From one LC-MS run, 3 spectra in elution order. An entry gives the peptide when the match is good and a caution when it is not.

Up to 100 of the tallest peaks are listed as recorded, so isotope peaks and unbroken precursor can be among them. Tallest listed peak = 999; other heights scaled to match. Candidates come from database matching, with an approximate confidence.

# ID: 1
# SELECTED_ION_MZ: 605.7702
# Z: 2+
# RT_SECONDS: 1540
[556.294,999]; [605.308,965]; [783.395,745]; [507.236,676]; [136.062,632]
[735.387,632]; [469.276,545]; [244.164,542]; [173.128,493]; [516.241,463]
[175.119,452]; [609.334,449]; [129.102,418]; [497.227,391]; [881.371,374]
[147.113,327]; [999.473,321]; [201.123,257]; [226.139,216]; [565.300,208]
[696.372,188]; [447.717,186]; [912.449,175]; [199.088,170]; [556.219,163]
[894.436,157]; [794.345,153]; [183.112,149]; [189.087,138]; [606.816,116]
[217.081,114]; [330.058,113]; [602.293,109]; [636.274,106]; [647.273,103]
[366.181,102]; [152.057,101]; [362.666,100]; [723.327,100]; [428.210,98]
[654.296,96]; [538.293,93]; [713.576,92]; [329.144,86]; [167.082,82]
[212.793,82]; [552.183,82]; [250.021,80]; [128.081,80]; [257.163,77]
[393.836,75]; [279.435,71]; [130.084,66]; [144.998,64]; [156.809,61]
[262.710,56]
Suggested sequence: LSESSAS(+79.97)PQPK (prob. 0.99)
Theoretical neutral mass: 1209.5278 Da | Bond coverage: 7 of 10
Fragment ions: 129.102 y(1)-H2O | 130.084 y(1)-NH3 | 147.113 y(1) | 173.128 a(2) | 183.112 b(2)-H2O | 201.123 b(2) | 244.164 y(2) | 469.276 y(4) | 538.293 y(5)-H3PO4 | 609.334 y(6)-H3PO4 | 636.274 y(5) | 696.372 y(7)-H3PO4 | 783.395 y(8)-H3PO4 | 794.345 y(7) | 881.371 y(8) | 912.449 y(9)-H3PO4 | 999.473 y(10)-H3PO4

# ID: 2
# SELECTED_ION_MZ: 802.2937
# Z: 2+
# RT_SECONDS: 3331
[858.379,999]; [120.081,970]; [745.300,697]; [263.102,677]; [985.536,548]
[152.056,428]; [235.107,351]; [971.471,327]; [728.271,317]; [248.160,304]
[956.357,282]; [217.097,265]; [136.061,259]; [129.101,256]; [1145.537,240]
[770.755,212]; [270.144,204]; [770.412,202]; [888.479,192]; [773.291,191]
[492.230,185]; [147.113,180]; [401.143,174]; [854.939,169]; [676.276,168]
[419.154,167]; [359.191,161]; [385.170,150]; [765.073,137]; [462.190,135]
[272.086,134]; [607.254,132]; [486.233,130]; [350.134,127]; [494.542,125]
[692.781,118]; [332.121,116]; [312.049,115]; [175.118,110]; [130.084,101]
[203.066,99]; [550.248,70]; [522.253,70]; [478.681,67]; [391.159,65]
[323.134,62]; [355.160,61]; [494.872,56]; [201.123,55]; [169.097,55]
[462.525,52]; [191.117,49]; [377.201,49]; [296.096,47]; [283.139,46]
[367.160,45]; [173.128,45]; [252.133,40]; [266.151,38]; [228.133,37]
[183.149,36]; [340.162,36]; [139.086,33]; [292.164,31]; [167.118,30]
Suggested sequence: FDSSLLS(+79.97)S(+79.97)DDETK (prob. 0.99)
Theoretical neutral mass: 1602.5739 Da | Bond coverage: 8 of 12
Fragment ions: 120.081 imm. F | 129.101 y(1)-H2O | 130.084 y(1)-NH3 | 147.113 y(1) | 235.107 a(2) | 248.160 y(2) | 263.102 b(2) | 332.121 b(3)-H2O | 350.134 b(3) | 359.191 y(3)-H2O | 377.201 y(3) | 419.154 b(4)-H2O | 478.681 y(8)-H3PO4²⁺ | 492.230 y(4) | 522.253 a(5) | 550.248 b(5) | 607.254 y(5) | 676.276 y(6)-H3PO4 | 956.357 y(8)-H3PO4

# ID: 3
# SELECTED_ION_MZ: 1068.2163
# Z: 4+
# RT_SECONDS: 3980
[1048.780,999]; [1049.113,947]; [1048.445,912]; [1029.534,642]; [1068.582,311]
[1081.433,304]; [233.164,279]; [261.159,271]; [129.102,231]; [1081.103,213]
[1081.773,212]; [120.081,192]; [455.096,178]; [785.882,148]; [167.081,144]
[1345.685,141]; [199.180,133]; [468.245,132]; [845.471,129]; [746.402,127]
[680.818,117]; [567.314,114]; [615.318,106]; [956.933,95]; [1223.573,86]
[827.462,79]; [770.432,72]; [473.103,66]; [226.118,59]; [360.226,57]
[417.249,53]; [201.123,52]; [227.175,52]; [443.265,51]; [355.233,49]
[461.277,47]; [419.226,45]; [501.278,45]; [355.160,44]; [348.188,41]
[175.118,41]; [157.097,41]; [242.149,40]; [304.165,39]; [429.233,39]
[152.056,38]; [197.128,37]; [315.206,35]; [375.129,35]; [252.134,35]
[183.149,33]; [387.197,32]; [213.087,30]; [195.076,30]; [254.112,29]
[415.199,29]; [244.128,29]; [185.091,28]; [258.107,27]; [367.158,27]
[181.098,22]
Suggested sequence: FIVTLDGVPS(+79.97)PPGYMSDQEEDMC(+57.02)FEGMKPVNQTAASNK (prob. 0.60); FIVTLDGVPSPPGYMS(+79.97)DQEEDMC(+57.02)FEGMKPVNQTAASNK (prob. 0.15); FIVTLDGVPSPPGY(+79.97)MSDQEEDMC(+57.02)FEGMKPVNQTAASNK (prob. 0.15)
Too few site-determining ions to place the modification firmly.
Fragment ions (first sequence): 120.081 imm. F | 129.102 y(1)-H2O | 233.164 a(2) | 244.128 y(2)-NH3 | 252.134 int. PPG | 261.159 b(2) | 348.188 y(3) | 360.226 b(3) | 415.199 int. PPGY | 419.226 y(4) | 429.233 int. VTLD | 443.265 b(4)-H2O | 461.277 b(4) | 746.402 b(7) | 827.462 b(8)-H2O | 845.471 b(8) | 956.933 y(17)²⁺ | 1029.534 y(10) | 1345.685 y(13)

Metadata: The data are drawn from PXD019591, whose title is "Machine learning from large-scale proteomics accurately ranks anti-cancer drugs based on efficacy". The sample comes from Homo sapiens. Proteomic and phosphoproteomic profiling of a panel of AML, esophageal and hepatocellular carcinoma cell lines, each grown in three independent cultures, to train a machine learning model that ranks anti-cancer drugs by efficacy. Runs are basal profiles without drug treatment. Conditions of this sample: material: cancer cell line. The digestion used trypsin. Data acquired on Q Exactive Plus.